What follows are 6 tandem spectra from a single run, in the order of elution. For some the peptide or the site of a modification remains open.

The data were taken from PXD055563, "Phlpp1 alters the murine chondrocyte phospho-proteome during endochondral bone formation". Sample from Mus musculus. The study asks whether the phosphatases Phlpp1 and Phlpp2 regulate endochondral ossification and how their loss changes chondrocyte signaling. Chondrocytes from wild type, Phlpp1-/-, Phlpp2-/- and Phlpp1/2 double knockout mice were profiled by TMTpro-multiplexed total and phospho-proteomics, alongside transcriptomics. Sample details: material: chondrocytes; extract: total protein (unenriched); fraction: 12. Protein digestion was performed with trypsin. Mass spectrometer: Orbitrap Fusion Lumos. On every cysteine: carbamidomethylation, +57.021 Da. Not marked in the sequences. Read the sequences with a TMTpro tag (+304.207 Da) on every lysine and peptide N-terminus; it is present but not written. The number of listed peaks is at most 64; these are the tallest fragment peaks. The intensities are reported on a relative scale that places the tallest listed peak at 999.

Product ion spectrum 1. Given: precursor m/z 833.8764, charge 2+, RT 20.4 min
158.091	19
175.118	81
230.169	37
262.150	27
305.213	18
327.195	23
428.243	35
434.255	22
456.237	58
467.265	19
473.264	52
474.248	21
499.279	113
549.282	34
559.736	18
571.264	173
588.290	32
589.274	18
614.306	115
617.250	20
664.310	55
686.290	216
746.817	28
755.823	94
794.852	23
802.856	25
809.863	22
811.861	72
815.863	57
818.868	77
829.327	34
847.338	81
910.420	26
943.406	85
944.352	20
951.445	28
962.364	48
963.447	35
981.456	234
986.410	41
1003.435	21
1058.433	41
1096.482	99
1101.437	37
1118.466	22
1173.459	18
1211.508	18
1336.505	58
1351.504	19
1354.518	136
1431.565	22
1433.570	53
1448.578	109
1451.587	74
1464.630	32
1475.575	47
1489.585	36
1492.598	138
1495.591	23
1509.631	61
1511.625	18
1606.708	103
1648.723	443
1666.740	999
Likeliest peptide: EDDASASTSQSSR and a sodium ion in place of a proton (+21.982 Da), position not fixed by the fragments (strong, 90%)
From protein: Eukaryotic translation initiation factor 4B (Eif4b, Q8BGD9)
Assigned peaks:
158.091	19	y(1)-NH3
175.118	81	y(1)
230.169	37	?
262.150	27	y(2)
305.213	18	whole tag
327.195	23	?
428.243	35	a(1)
434.255	22	?
456.237	58	b(1)
467.265	19	?
473.264	52	?
474.248	21	?
499.279	113	?
549.282	34	?
559.736	18	?
571.264	173	b(2)
588.290	32	?
589.274	18	?
614.306	115	?
617.250	20	?
664.310	55	?
686.290	216	b(3)
746.817	28	?
755.823	94	?
794.852	23	?
802.856	25	?
809.863	22	?
811.861	72	?
815.863	57	?
818.868	77	?
829.327	34	?
847.338	81	?
910.420	26	y(9)
943.406	85	?
944.352	20	?
951.445	28	?
962.364	48	?
963.447	35	y(10)-H2O
981.456	234	y(10)
986.410	41	?
1003.435	21	?
1058.433	41	?
1096.482	99	y(11)
1101.437	37	?
1118.466	22	?
1173.459	18	?
1211.508	18	y(12)
1336.505	58	?
1351.504	19	?
1354.518	136	?
1431.565	22	?
1433.570	53	?
1448.578	109	?
1451.587	74	?
1464.630	32	?
1475.575	47	?
1489.585	36	?
1492.598	138	?
1495.591	23	?
1509.631	61	?
1511.625	18	?
1606.708	103	?
1648.723	443	?
1666.740	999	parent

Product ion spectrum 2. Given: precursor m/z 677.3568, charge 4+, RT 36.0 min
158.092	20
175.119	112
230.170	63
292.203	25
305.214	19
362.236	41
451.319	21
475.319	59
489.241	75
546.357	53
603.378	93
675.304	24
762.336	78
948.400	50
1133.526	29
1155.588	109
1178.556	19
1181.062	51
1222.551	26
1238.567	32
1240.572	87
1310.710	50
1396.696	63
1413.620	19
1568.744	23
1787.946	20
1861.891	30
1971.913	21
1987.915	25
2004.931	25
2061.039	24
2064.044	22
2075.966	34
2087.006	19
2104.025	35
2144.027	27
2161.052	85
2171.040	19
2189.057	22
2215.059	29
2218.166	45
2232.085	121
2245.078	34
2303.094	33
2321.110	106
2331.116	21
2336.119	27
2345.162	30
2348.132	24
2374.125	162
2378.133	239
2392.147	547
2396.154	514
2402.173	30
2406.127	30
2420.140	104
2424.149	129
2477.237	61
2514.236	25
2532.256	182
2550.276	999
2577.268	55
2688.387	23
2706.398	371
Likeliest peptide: no peptide assigned

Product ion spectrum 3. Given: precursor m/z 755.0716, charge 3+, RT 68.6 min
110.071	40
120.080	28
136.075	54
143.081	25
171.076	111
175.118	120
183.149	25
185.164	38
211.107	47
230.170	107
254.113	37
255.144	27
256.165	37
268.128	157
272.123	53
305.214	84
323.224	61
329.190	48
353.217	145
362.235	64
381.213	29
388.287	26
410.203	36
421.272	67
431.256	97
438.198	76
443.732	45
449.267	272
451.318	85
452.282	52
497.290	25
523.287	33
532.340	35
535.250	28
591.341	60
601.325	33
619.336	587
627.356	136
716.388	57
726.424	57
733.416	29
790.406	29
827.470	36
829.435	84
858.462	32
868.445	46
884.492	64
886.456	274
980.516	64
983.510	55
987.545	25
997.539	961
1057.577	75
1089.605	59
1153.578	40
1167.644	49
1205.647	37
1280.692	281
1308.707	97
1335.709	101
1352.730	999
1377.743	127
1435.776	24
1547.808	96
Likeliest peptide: GSP[Oxidation]GPP[Oxidation]GPP[Oxidation]GIP[Oxidation]GTVGLQGPR (moderate, 75%)
Assigned peaks:
110.071	40	?
120.080	28	?
136.075	54	?
143.081	25	P[Oxidation]G-CO internal
171.076	111	P[Oxidation]G internal
175.118	120	y(1)
183.149	25	?
185.164	38	?
211.107	47	PP[Oxidation] internal
230.170	107	?
254.113	37	P[Oxidation]GT-H2O internal
255.144	27	y(2)-NH3
256.165	37	?
268.128	157	P[Oxidation]GP internal
272.123	53	P[Oxidation]GT internal
305.214	84	whole tag
323.224	61	?
329.190	48	y(3)
353.217	145	?
362.235	64	b(1)
381.213	29	PP[Oxidation]GI internal
388.287	26	?
410.203	36	?
421.272	67	a(2)
431.256	97	b(2)-H2O
438.198	76	P[Oxidation]GPP[Oxidation]G internal
443.732	45	?
449.267	272	b(2)
451.318	85	?
452.282	52	?
497.290	25	?
523.287	33	?
532.340	35	?
535.250	28	P[Oxidation]GPP[Oxidation]GP internal
591.341	60	a(4)
601.325	33	b(4)-H2O
619.336	587	b(4)
627.356	136	y(6)
716.388	57	b(5)
726.424	57	y(7)
733.416	29	?
790.406	29	?
827.470	36	y(8)
829.435	84	b(6)
858.462	32	a(7)
868.445	46	b(7)-H2O
884.492	64	y(9)
886.456	274	b(7)
980.516	64	y(10)-NH3
983.510	55	b(8)
987.545	25	?
997.539	961	y(10)
1057.577	75	?
1089.605	59	?
1153.578	40	b(10)
1167.644	49	y(12)
1205.647	37	?
1280.692	281	y(13)
1308.707	97	?
1335.709	101	?
1352.730	999	?
1377.743	127	y(14)
1435.776	24	?
1547.808	96	y(16)

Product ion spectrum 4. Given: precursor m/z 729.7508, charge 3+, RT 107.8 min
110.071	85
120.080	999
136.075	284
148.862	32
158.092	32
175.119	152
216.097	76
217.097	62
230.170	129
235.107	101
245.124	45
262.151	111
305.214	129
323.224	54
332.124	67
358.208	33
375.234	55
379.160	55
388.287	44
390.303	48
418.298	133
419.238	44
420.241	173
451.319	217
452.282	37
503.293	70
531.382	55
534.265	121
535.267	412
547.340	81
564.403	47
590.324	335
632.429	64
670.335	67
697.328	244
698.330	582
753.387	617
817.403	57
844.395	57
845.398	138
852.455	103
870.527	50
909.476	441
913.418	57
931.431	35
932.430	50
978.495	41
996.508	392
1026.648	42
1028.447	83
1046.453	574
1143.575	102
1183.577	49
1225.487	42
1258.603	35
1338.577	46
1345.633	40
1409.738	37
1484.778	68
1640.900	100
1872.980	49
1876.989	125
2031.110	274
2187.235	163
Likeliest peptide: unassigned

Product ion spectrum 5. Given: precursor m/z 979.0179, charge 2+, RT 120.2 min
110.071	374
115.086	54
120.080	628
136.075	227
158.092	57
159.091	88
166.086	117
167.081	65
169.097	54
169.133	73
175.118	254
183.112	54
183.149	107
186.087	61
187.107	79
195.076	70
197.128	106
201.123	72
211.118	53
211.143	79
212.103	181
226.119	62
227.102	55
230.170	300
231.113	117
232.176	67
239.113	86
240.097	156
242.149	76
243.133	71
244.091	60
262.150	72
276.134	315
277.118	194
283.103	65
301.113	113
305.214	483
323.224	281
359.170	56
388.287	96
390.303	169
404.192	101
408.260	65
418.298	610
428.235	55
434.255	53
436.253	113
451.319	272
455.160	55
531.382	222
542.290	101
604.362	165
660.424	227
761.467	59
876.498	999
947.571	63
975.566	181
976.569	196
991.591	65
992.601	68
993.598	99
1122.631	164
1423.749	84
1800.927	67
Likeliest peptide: ILETDVFQGDIQQF (very strong, 99%)
Chemical formula: C83[13C]7H138N18[15N]2O28
Matched intensity: 49%
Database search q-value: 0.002
From protein: Collagen alpha-1(XI) chain (Col11a1, Q61245)
Assigned peaks:
110.071	374	?
115.086	54	?
120.080	628	immonium F
136.075	227	?
158.092	57	?
159.091	88	?
166.086	117	y(1)
167.081	65	?
169.097	54	?
169.133	73	?
175.118	254	?
183.112	54	?
183.149	107	?
186.087	61	?
187.107	79	?
195.076	70	?
197.128	106	?
201.123	72	?
211.118	53	?
211.143	79	?
212.103	181	?
226.119	62	?
227.102	55	?
230.170	300	?
231.113	117	?
232.176	67	?
239.113	86	?
240.097	156	?
242.149	76	?
243.133	71	?
244.091	60	?
262.150	72	?
276.134	315	y(2)-H2O
277.118	194	y(2)-NH3
283.103	65	?
301.113	113	QGD internal
305.214	483	whole tag
323.224	281	?
359.170	56	?
388.287	96	?
390.303	169	a(1)
404.192	101	y(3)-H2O
408.260	65	?
418.298	610	b(1)
428.235	55	?
434.255	53	?
436.253	113	?
451.319	272	?
455.160	55	?
531.382	222	b(2)
542.290	101	?
604.362	165	?
660.424	227	b(3)
761.467	59	b(4)
876.498	999	b(5)
947.571	63	a(6)
975.566	181	b(6)
976.569	196	b(6) isotope
991.591	65	?
992.601	68	?
993.598	99	?
1122.631	164	b(7)
1423.749	84	?
1800.927	67	?

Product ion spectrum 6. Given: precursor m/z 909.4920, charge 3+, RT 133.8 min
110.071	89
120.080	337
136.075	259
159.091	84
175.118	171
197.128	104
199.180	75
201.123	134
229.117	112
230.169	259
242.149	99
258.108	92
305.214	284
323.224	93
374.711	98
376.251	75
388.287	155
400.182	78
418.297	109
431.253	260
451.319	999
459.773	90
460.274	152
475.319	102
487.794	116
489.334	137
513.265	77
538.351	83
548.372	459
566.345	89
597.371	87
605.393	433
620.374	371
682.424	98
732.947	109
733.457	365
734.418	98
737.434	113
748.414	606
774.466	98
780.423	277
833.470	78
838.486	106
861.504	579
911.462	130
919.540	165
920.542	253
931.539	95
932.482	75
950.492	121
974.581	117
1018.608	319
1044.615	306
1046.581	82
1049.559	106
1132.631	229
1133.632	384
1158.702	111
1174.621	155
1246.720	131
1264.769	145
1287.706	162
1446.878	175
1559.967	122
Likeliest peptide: GLM[Oxidation]GTSTVEQLLENVCLLLASR with an M+2 precursor (moderate, 75%)
Assigned peaks:
110.071	89	?
120.080	337	?
136.075	259	?
159.091	84	?
175.118	171	y(1)
197.128	104	?
199.180	75	?
201.123	134	?
229.117	112	?
230.169	259	?
242.149	99	?
258.108	92	?
305.214	284	whole tag
323.224	93	?
374.711	98	?
376.251	75	?
388.287	155	?
400.182	78	?
418.297	109	?
431.253	260	?
451.319	999	?
459.773	90	?
460.274	152	?
475.319	102	b(2)
487.794	116	?
489.334	137	?
513.265	77	?
538.351	83	?
548.372	459	?
566.345	89	?
597.371	87	?
605.393	433	?
620.374	371	?
682.424	98	?
732.947	109	?
733.457	365	?
734.418	98	?
737.434	113	?
748.414	606	?
774.466	98	?
780.423	277	b(5)
833.470	78	?
838.486	106	?
861.504	579	?
911.462	130	?
919.540	165	?
920.542	253	?
931.539	95	y(8)
932.482	75	?
950.492	121	b(7)-H2O
974.581	117	?
1018.608	319	?
1044.615	306	?
1046.581	82	?
1049.559	106	b(8)-H2O
1132.631	229	?
1133.632	384	?
1158.702	111	?
1174.621	155	y(10)
1246.720	131	?
1264.769	145	?
1287.706	162	y(11)
1446.878	175	?
1559.967	122	?